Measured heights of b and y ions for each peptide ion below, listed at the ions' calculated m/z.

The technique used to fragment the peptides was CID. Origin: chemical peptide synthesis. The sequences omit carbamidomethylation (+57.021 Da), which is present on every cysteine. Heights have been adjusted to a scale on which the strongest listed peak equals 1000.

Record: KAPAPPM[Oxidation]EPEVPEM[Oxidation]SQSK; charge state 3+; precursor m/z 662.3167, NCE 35
200.139: 5 b2, 225.121: 1 y4++, 233.145: 1 b5++, 234.145: 8 y2
281.671: 4 b6++, 297.192: 3 b3, 298.639: 2 y5++, 355.189: 20 b7++
362.203: 5 y3, 363.160: 2 y6++, 368.229: 162 b4, 411.687: 740 y7++
419.710: 47 b8++, 449.235: 22 y4, 461.221: 138 y8++, 465.282: 21 b5
468.236: 17 b9++, 532.758: 65 b10++, 562.335: 2 b6, 574.269: 383 y10++
582.292: 756 b11++, 596.271: 33 y5, 630.818: 16 b12++, 638.790: 21 y11++
709.370: 33 b7, 712.308: 4 y12++, 725.313: 34 y6, 760.834: 22 y13++
768.857: 21 b14++, 809.360: 405 y14++, 812.373: 7 b15++, 822.366: 1000 y7
838.413: 186 b8, 844.879: 11 y15++, 876.403: 38 b16++, 893.405: 104 y16++
921.435: 73 y8, 935.466: 1 b9, 1050.477: 14 y9, 1064.508: 69 b10
1147.530: 53 y10, 1163.577: 213 b11, 1276.573: 10 y11

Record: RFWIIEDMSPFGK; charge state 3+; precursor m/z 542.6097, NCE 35
176.105: 1 y3++, 204.134: 42 y2, 224.631: 7 y4++, 268.147: 14 y5++
302.174: 39 b4++, 304.177: 11 b2, 333.668: 78 y6++, 351.203: 24 y3
358.716: 564 b5++, 391.181: 149 y7++, 423.237: 533 b6++, 448.255: 433 y4
455.702: 279 y8++, 480.751: 236 b7++, 490.256: 85 b3, 512.244: 313 y9++
535.287: 599 y5, 546.271: 6 b8++, 568.786: 17 y10++, 589.787: 439 b9++
603.340: 1000 b4, 638.313: 24 b10++, 661.826: 13 y11++, 666.328: 225 y6
711.847: 147 b11++, 716.424: 611 b5, 735.360: 9 y12++, 740.358: 84 b12++
781.355: 507 y7, 845.467: 134 b6, 910.398: 553 y8, 960.494: 186 b7
1023.482: 36 y9, 1091.534: 6 b8, 1178.566: 10 b9, 1275.619: 1 b10

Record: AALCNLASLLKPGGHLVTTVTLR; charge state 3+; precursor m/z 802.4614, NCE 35
256.166: 26 b3, 288.203: 4 y2, 295.187: 1 y5++, 389.251: 17 y3
395.245: 8 y7++, 416.196: 29 b4, 488.319: 22 y4, 520.317: 32 y9++
530.239: 33 b5, 548.827: 14 y10++, 577.338: 20 y11++, 578.331: 12 b11++
589.367: 71 y5, 643.323: 156 b6, 655.368: 23 b13++, 690.414: 1000 y6
714.360: 76 b7, 746.454: 496 y14++, 752.409: 145 b15++, 789.483: 315 y7
808.951: 12 b16++, 846.512: 840 y16++, 858.485: 169 b17++, 902.567: 184 y8
914.476: 92 b9, 959.533: 21 b19++, 995.594: 681 y19++, 1027.560: 137 b10
1039.626: 34 y9, 1059.591: 13 b21++, 1096.647: 26 y10, 1116.133: 6 b22++
1153.669: 31 y11, 1155.655: 26 b11, 1250.722: 345 y12, 1252.708: 62 b12
1309.730: 2 b13, 1366.751: 7 b14, 1378.817: 16 y13, 1491.901: 6 y14

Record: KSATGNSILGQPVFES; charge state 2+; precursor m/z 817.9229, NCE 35
235.092: 2 y2, 287.171: 3 b3, 380.203: 1 b8++, 382.161: 93 y3
388.219: 9 b4, 436.745: 1 b9++, 445.241: 15 b5, 465.256: 2 b10++
481.229: 7 y4, 529.285: 24 b11++, 559.283: 21 b6, 578.282: 731 y5
627.346: 44 b13++, 646.315: 25 b7, 700.880: 107 b14++, 706.341: 34 y6
759.400: 171 b8, 763.362: 123 y7, 765.402: 380 b15++, 872.484: 275 b9
876.446: 134 y8, 929.505: 59 b10, 989.530: 23 y9, 1057.564: 1000 b11
1076.562: 20 y10, 1154.616: 6 b12, 1190.605: 4 y11, 1247.627: 13 y12
1253.685: 284 b13, 1348.674: 13 y13, 1400.753: 53 b14, 1419.711: 4 y14
1506.743: 2 y15, 1529.796: 1 b15

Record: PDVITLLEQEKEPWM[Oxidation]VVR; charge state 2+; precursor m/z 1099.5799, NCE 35
312.155: 26 b3, 373.256: 34 y3, 425.239: 65 b4, 520.291: 33 y4
526.287: 52 b5, 595.305: 14 y9++, 639.371: 141 b6, 659.335: 8 y10++
698.372: 20 b12++, 706.370: 38 y5, 752.455: 121 b7, 780.398: 27 y12++
803.423: 1000 y6, 836.940: 33 y13++, 881.498: 153 b8, 887.464: 90 y14++
913.456: 19 b15++, 932.466: 542 y7, 944.006: 50 y15++, 962.990: 39 b16++
993.540: 468 y16++, 1009.556: 132 b9, 1012.524: 14 b17++, 1060.561: 437 y8
1138.599: 312 b10, 1189.603: 206 y9, 1266.694: 238 b11, 1317.662: 265 y10
1395.737: 790 b12, 1446.705: 349 y11, 1492.789: 22 b13, 1559.789: 261 y12
1672.873: 77 y13, 1678.869: 45 b14, 1773.920: 69 y14, 1825.904: 19 b15
1887.004: 2 y15, 1924.973: 15 b16

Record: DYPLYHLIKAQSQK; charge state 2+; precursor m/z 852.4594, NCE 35
275.171: 4 y2, 279.098: 12 b2, 362.203: 39 y3, 376.150: 115 b3
458.285: 8 y8++, 489.234: 37 b4, 490.262: 37 y4, 508.266: 18 b8++
526.814: 37 y9++, 561.299: 92 y5, 572.313: 8 b9++, 608.346: 71 y10++
652.298: 67 b5, 664.888: 17 y11++, 689.394: 130 y6, 713.414: 756 y12++
715.377: 24 b12++, 779.407: 68 b13++, 789.357: 92 b6, 794.946: 1000 y13++
802.478: 154 y7, 902.441: 101 b7, 915.562: 138 y8, 1015.525: 140 b8
1052.621: 230 y9, 1143.620: 47 b9, 1214.657: 29 b10, 1215.684: 82 y10
1328.769: 70 y11, 1342.715: 54 b11, 1425.821: 14 y12, 1429.747: 13 b12
1557.806: 13 b13, 1588.885: 1 y13

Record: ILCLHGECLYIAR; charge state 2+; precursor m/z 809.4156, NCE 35
227.175: 4 b2, 246.156: 34 y2, 359.240: 65 y3, 387.206: 149 b3
412.210: 6 b7++, 491.245: 2 y8++, 500.290: 31 b4, 522.303: 116 y4
559.774: 281 y9++, 616.316: 78 y10++, 630.299: 7 b10++, 635.388: 44 y5
637.349: 324 b5, 686.841: 5 b11++, 694.370: 76 b6, 696.332: 796 y11++
722.360: 10 b12++, 752.874: 323 y12++, 795.418: 176 y6, 823.413: 70 b7
924.461: 132 y7, 981.482: 1000 y8, 983.444: 122 b8, 1096.528: 48 b9
1118.541: 613 y9, 1231.625: 171 y10, 1259.591: 78 b10, 1372.675: 63 b11
1391.656: 55 y11, 1443.712: 44 b12

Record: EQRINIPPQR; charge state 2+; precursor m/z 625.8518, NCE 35
175.119: 7 y1, 258.108: 25 b2, 303.178: 6 y2, 321.172: 8 b5++
400.230: 31 y3, 414.210: 35 b3, 419.251: 24 y7++, 426.240: 32 b7++
497.283: 320 y4, 497.301: 320 y8++, 527.294: 29 b4, 538.796: 50 b9++
561.331: 1000 y9++, 610.367: 105 y5, 641.337: 30 b5, 724.410: 50 y6
754.421: 158 b6, 837.494: 106 y7, 851.473: 26 b7, 948.526: 12 b8
993.595: 6 y8, 1076.585: 111 b9, 1121.654: 28 y9

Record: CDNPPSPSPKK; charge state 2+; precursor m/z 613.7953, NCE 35
275.208: 55 y2, 276.065: 240 b2, 278.676: 1 y5++, 322.192: 1 y6++
370.719: 21 y7++, 372.261: 161 y3, 390.108: 331 b3, 419.245: 107 y8++
459.293: 52 y4, 476.267: 294 y9++, 487.161: 49 b4, 533.780: 27 y10++
540.743: 10 b10++, 556.345: 296 y5, 584.213: 30 b5, 643.377: 60 y6
671.245: 86 b6, 740.430: 326 y7, 768.298: 8 b7, 837.483: 1000 y8
855.330: 78 b8, 951.526: 285 y9, 952.383: 110 b9, 1066.553: 6 y10
1080.478: 74 b10

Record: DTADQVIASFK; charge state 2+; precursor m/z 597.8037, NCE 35
217.082: 161 b2, 288.119: 46 b3, 294.181: 209 y2, 332.705: 1 y6++
381.213: 868 y3, 396.734: 21 y7++, 403.146: 163 b4, 452.250: 1000 y4
454.248: 21 y8++, 489.766: 227 y9++, 531.205: 188 b5, 540.290: 78 y10++
565.334: 741 y5, 630.273: 339 b6, 664.403: 395 y6, 743.357: 456 b7
792.461: 313 y7, 814.394: 522 b8, 901.426: 173 b9, 907.488: 524 y8
978.525: 612 y9, 1048.495: 81 b10, 1079.573: 1 y10

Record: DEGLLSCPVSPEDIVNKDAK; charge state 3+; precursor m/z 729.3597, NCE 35
218.150: 10 y2, 245.077: 54 b2, 288.161: 1 y5++, 302.098: 143 b3
333.177: 1 y3, 394.237: 1 y7++, 415.182: 141 b4, 451.751: 4 y8++
461.272: 3 y4, 516.272: 3 y9++, 528.266: 114 b5, 564.798: 15 y10++
575.315: 2 y5, 608.314: 35 y11++, 615.298: 49 b6, 674.383: 4 y6
706.375: 208 y13++, 775.329: 26 b7, 786.390: 268 y14++, 787.467: 76 y7
829.906: 855 y15++, 872.382: 3 b8, 886.448: 1000 y16++, 902.494: 1 y8
927.451: 5 b17++, 942.990: 50 y17++, 984.965: 59 b18++, 1020.483: 3 b19++
1031.537: 1 y9, 1058.482: 5 b10, 1128.589: 5 y10, 1155.535: 1 b11
1215.622: 4 y11, 1284.578: 1 b12, 1411.743: 1 y13, 1611.757: 1 b15
1725.800: 2 b16

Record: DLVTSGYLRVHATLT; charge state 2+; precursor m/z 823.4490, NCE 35
233.150: 1 y2, 328.187: 31 b3, 334.197: 5 y3, 399.235: 10 y7++
405.234: 32 y4, 429.234: 27 b4, 503.272: 15 b9++, 516.266: 10 b5
537.309: 12 y9++, 542.293: 120 y5, 552.806: 4 b10++, 565.819: 8 y10++
573.288: 20 b6, 609.336: 31 y11++, 621.336: 318 b11++, 641.362: 76 y6
656.854: 551 b12++, 659.859: 175 y12++, 707.378: 1000 b13++, 709.394: 112 y13++
736.351: 59 b7, 763.920: 918 b14++, 765.936: 119 y14++, 797.463: 172 y7
849.435: 29 b8, 910.547: 133 y8, 1005.536: 152 b9, 1073.610: 71 y9
1104.605: 315 b10, 1130.632: 188 y10, 1217.664: 116 y11, 1241.664: 251 b11
1312.701: 70 b12, 1318.711: 153 y12, 1413.749: 7 b13, 1417.780: 12 y13
1526.833: 1 b14